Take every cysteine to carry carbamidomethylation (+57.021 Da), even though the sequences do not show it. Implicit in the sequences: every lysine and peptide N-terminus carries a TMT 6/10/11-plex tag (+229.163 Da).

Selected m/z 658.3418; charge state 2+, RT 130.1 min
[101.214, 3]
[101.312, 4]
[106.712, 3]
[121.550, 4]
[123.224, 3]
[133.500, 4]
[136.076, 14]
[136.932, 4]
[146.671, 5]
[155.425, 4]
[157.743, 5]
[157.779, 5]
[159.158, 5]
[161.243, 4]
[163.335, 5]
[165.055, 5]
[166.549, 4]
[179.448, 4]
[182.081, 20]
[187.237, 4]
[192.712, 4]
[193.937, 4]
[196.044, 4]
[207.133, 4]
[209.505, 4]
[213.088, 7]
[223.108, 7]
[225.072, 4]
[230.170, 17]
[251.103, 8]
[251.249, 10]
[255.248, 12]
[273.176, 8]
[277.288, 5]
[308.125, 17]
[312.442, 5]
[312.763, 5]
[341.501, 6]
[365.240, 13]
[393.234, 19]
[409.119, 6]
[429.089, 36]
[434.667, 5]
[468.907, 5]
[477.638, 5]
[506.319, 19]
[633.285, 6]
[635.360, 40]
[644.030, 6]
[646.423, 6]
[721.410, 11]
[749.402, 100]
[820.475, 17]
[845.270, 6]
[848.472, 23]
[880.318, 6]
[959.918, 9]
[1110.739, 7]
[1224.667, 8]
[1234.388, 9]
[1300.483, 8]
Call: YLENVAAGSY
Assignment confidence: 0.99
Modified residues: only the fixed ones
Formula: C57[13C]4H91N12[15N]O19
Mass error: +2.4 ppm
Cleavages seen: 6 of 9
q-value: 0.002
From protein: Glutathione S-transferase rho (A0A3Q2E7S7)
Species: Cyprinodon variegatus
Specificity: one end was not made by the enzyme
Residues the ladder does not order: A6-S9
Peak labels: 136.076 immonium Y, 182.081 y1, 230.170 tag ion, 251.103 y2-18, 308.125 y3-18, 365.240 a1, 393.234 b1, 506.319 b2, 635.360 b3, 721.410 a4, 749.402 b4, 820.475 a5, 848.472 b5

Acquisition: The sample under study is from Cyprinodon variegatus. The sample: run type: fraction series; material: liver; sex: male; TMT mix: 5 ethinyl estradiol 100 ng/L pools and 5 solvent control (DMSO) pools; time: 7 days exposure. Protein cleavage by trypsin. The experiment used LTQ Orbitrap Elite as its mass spectrometer.